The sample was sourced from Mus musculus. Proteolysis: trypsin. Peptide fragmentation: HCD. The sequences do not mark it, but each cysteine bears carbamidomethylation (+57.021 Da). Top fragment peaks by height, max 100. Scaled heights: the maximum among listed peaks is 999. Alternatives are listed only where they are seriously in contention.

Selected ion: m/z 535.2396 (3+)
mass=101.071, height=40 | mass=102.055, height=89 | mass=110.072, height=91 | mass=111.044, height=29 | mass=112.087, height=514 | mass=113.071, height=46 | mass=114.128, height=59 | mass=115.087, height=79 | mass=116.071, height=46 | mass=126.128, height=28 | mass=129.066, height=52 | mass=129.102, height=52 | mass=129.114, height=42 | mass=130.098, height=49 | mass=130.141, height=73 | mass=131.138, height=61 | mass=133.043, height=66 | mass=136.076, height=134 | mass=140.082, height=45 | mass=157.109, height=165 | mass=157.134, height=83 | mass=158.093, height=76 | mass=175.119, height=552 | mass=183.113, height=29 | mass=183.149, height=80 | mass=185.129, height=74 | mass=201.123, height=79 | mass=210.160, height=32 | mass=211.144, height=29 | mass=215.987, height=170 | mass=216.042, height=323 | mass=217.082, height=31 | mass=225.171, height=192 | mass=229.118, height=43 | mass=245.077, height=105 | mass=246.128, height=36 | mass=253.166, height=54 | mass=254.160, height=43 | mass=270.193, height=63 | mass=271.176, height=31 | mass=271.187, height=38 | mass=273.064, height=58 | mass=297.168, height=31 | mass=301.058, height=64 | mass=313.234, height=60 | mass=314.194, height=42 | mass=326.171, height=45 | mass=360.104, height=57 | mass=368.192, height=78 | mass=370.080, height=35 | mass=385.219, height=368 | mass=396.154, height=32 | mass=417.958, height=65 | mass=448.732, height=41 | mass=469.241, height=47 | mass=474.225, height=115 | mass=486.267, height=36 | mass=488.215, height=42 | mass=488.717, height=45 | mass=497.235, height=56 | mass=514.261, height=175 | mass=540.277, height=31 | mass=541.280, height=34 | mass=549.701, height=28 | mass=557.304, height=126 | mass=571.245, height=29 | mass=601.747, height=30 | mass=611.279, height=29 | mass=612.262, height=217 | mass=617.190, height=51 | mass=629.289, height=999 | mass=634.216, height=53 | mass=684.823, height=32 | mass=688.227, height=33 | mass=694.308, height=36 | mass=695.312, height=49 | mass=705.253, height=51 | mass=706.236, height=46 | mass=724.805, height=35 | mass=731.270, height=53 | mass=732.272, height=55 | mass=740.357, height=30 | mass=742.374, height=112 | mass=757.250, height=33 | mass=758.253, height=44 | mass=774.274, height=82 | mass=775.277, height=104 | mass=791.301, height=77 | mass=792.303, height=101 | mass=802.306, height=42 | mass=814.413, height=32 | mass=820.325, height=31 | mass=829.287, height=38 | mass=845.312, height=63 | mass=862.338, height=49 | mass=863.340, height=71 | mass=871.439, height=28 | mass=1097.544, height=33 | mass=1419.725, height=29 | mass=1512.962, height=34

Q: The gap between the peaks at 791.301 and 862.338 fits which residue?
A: The gap equals 71.037 and corresponds to alanine (A), which has a residue mass of 71.037.

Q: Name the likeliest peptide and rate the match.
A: RLDEDLAGY(+79.97)CRR 99%

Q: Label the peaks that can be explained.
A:
629.289	b5
175.119	y1
112.087	imm. R-NH3
385.219	b3
216.042	imm. Y(ph)
612.262	b5-NH3
514.261	b4
157.109	y1-H2O
136.076	imm. Y
474.225	y3-NH3
742.374	b6
245.077	DE internal
102.055	imm. E
157.134	LA-CO internal
774.274	y5-NH3
201.123	LD-CO internal
368.192	b3-NH3
791.301	y5
158.093	y1-NH3
185.129	LA internal
133.043	imm. C(cam)
301.058	GY(+79.97) internal
270.193	b2
845.312	y6-NH3
273.064	GY(+79.97)-CO internal
360.104	DED internal
497.235	b4-NH3
253.166	b2-NH3
129.066	AG internal
617.190	GY(+79.97)CR internal
862.338	y6
488.717	y7^2 iso1
229.118	LD internal
488.215	y7^2
129.114	a1
314.194	y2-NH3
101.071	AG-CO internal
486.267	a4
246.128	y3^2
396.154	y5^2
217.082	DE-CO internal
611.279	b5-H2O

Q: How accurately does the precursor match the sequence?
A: The theoretical value, m/z 535.2397, yields a relative error of -0.3 ppm.

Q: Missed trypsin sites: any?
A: 2 left uncut: after R1 and R11.